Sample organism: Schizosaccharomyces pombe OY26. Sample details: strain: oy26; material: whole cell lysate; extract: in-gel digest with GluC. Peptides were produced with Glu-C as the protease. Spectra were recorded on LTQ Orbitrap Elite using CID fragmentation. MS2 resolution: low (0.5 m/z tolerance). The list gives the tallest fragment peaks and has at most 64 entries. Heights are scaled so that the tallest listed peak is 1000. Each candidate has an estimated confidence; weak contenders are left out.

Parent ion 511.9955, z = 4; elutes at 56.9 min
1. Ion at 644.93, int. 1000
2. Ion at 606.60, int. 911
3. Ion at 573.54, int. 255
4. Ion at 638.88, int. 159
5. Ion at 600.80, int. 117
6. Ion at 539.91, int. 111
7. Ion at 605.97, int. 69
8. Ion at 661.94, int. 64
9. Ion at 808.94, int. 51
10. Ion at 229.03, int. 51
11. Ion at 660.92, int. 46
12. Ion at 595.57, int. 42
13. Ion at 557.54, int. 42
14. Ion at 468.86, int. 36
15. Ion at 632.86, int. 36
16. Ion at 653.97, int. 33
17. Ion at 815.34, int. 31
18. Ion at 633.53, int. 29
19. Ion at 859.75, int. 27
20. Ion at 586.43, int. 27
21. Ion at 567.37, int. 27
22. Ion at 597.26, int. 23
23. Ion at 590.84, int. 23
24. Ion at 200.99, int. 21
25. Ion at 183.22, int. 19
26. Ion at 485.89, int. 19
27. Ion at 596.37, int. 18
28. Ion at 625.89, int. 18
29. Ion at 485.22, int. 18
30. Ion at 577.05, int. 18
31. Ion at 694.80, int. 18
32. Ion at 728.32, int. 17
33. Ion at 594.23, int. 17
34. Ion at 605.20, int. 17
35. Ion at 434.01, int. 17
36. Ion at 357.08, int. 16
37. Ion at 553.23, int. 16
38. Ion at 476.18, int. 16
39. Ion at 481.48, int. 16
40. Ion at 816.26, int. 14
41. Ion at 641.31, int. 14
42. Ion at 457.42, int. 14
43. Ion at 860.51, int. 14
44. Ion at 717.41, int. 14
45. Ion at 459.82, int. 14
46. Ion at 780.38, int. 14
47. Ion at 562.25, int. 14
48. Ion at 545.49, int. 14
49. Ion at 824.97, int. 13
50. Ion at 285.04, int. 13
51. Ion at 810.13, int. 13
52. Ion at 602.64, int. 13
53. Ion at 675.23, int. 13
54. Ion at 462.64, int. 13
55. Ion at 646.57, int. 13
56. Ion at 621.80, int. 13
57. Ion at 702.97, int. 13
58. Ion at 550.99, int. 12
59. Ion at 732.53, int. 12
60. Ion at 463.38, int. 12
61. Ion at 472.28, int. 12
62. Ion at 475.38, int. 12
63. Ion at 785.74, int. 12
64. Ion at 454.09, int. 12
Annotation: y(11)++ (586.43), y(15)++ (808.94), y(15)+++ (539.91), y(16)+++ +T (573.54), y(17)+++ +V (606.60), y(18)+++ +D (644.93), b(2) +ID (229.03), y(18)-H2O+++ (638.88), a(2) (200.99)
Best hit: IDVTGMEKNNKSSGDALHE
Confidence: very high
Elemental formula: C83H137N25O33S; Calculated monoisotopic mass: 2043.9531 Da; Mass error: -0.1 ppm; Cleavages seen: 5 of 18; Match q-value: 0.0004; Protein match: Isocitrate dehydrogenase [NAD] subunit 1, mitochondrial (idh1, O13696); Residues: 55-73; Order not fixed by the main ion series: G5-K8, N9-E19